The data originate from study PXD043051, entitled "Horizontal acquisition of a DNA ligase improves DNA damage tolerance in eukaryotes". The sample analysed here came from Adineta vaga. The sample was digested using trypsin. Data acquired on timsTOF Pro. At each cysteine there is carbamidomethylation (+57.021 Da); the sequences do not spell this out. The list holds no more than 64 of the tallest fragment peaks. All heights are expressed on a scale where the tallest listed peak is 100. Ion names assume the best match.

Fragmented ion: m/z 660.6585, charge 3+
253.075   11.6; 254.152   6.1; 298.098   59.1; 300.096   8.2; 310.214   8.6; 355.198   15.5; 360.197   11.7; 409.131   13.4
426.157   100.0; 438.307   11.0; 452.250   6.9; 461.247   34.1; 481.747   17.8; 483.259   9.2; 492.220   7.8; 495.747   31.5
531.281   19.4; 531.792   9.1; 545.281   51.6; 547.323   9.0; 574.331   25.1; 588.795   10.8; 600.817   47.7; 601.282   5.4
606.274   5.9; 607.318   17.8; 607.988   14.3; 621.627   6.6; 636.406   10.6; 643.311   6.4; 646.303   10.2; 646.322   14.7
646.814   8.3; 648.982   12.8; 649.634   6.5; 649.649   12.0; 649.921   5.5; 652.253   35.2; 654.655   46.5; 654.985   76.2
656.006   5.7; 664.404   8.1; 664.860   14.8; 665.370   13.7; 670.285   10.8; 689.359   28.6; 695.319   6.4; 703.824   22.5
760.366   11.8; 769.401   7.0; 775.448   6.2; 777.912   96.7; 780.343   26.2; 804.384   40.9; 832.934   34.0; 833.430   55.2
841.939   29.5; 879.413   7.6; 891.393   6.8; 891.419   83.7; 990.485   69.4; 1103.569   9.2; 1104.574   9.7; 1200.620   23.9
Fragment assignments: 298.10 [b2] | 310.21 [internal-PLV] | 355.20 [internal-PEK] | 360.20 [y3] | 409.13 [b3-NH3] | 426.16 [b3] | 438.31 [internal-KPLV] | 452.25 [internal-PEKP] | 461.25 [y4] | 483.26 [internal-QPEK] | 492.22 [internal-HQPE] | 495.75 [b8^2] | 545.28 [b9^2] | 574.33 [y5] | 588.80 [b10^2] | 600.82 [y11^2] | 607.32 [y16^3] | 646.30 [b11^2] | 652.25 [b5] | 654.66 [precursor-H2O^3] | 654.99 [precursor-NH3^3] | 664.40 [internal-PEKPLV] | 664.86 [y12^2] | 689.36 [y6] | 695.32 [b12-NH3^2] | 703.82 [b12^2] | 760.37 [b13^2] | 769.40 [y14-NH3^2] | 777.91 [y14^2] | 780.34 [b6] | 804.38 [y7] | 832.93 [y15-H2O^2] | 833.43 [y15-NH3^2] | 841.94 [y15^2] | 891.42 [y8] | 990.49 [b8] | 1103.57 [y10] | 1104.57 [y10 isotope] | 1200.62 [y11]
Matches:
  CHQPEKPLVSDDLTGQR (99%)
Modifications: only the fixed ones; Calculated mass: 1978.9531 Da; Backbone bonds with an ion: 13 of 16; Measured neutral mass: 1978.954 Da